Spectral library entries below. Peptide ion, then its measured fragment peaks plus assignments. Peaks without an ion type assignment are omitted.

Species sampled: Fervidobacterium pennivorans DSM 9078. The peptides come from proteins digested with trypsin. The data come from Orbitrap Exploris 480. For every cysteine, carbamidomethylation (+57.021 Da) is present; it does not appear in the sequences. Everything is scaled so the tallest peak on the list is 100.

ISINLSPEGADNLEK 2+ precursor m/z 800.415
129.102	19	y1-H2O+
130.086	4	y1-NH3+
147.113	8	y1+
173.128	14	a2+
201.123	27	b2+
258.145	4	y2-H2O+
276.156	4	y2+
296.197	16	b3-H2O+
297.156	10	internal SIN-H2O
298.179	4	internal LSP
314.208	3	b3+
315.166	27	internal SIN
341.219	9	internal INL
400.256	6	a4+
410.239	14	b4-H2O+
411.224	7	b4-NH3+
428.250	21	b4+
470.187	5	internal PEGAD
486.735	6	y9++
503.282	13	y4+
513.343	4	a5+
541.333	6	b5+
584.230	3	internal PEGADN
610.357	3	b6-H2O+
611.343	3	b6-NH3+
618.311	7	y5+
689.345	3	y6+
729.338	3	y7-NH3+
746.373	40	y7+
875.411	8	y8+
954.452	5	y9-H2O+
955.442	8	y9-NH3+
972.462	100	y9+
1041.484	5	y10-H2O+
1059.494	65	y10+
1172.580	16	y11+
1269.596	5	y12-NH3+
1286.621	16	y12+
1486.727	3	y14+
Conf.: confident, 99%

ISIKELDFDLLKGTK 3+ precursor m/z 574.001
120.081	100	immonium F
129.102	84	y1-H2O+
130.086	11	y1-NH3+
147.113	18	y1+
173.128	23	a2+
201.124	17	b2+
305.182	17	y3+
330.225	6	y6++
353.218	4	internal IKE-H2O
371.226	3	internal IKE
433.275	14	y4+
461.273	8	y8++
486.257	7	internal KELD
546.360	15	y5+
571.346	8	b5+
630.847	4	y11-H2O++
639.849	4	y11++
659.443	14	y6+
684.428	3	b6+
695.385	5	y12-NH3++
703.898	13	y12++
704.397	16	y12++ M+1
760.439	4	y13++
774.476	16	y7+
799.456	13	b7+
803.952	12	y14++
921.545	8	y8+
1036.567	11	y9+
1061.552	9	b9+
1149.650	9	y10+
1278.690	12	y11+
Conf.: confident, 99%

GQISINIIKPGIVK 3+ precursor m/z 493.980
129.102	35	y1-H2O+
130.086	16	y1-NH3+
147.113	30	y1+
155.082	4	internal PG
158.092	6	a2+
169.061	61	b2-NH3+
173.128	54	internal IS-CO
183.113	5	internal IS-H2O
185.165	6	internal IV-CO
186.087	100	b2+
200.139	21	internal IN-CO
201.123	29	internal IS
213.159	2	internal IV
228.134	27	internal IN
242.188	3	internal IK
246.181	14	y2+
268.166	8	internal PGI
299.172	4	b3+
315.166	27	internal SIN
339.239	4	internal IKP
341.219	8	internal INI
367.233	9	internal PGIV
396.260	7	internal IKPG
428.251	16	internal ISIN
434.306	3	y8++
482.812	5	y9-NH3++
491.327	21	y9++
513.338	66	y5+
547.870	9	y10++
582.376	2	y11-H2O++
582.875	3	y11-NH3++
591.383	25	y11++
641.432	27	y6+
647.924	6	y12++
648.430	7	y12++ M+1
703.436	3	y13-NH3++
754.517	45	y7+
867.598	17	y8+
964.619	6	y9-NH3+
981.641	35	y9+
1094.722	4	y10+
1181.754	4	y11+
Conf.: confident, 99%

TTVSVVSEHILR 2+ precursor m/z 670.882
159.113	7	internal VS-CO
169.097	3	internal VS-H2O
173.129	6	internal TV-CO
175.105	23	a2+
183.113	1	internal TV-H2O
185.092	41	b2-H2O+
187.108	13	internal VS
201.124	5	internal TV
203.103	42	b2+
268.166	8	internal VSV-H2O
270.145	4	internal TVS-H2O
284.161	29	b3-H2O+
286.178	5	internal VSV
288.156	3	internal TVS
288.204	6	y2+
302.171	5	b3+
371.193	25	b4-H2O+
377.714	3	y6++
389.204	9	b4+
401.288	5	y3+
427.250	7	y7++
460.277	2	a5+
470.262	7	b5-H2O+
476.783	5	y8++
488.275	3	b5+
520.299	10	y9++
538.349	17	y4+
560.828	2	y10-H2O++
569.834	7	y10++
620.357	2	y11++
667.390	11	y5+
736.412	2	y6-H2O+
754.422	63	y6+
835.475	2	y7-H2O+
836.471	3	y7-NH3+
853.491	94	y7+
935.541	2	y8-NH3+
940.469	2	b9+
952.559	35	y8+
1021.575	4	y9-H2O+
1022.572	5	y9-NH3+
1039.592	100	y9+
1120.639	1	y10-H2O+
1121.648	2	y10-H2O+ M+1
1138.659	36	y10+
1239.703	1	y11+
Conf.: confident, 99%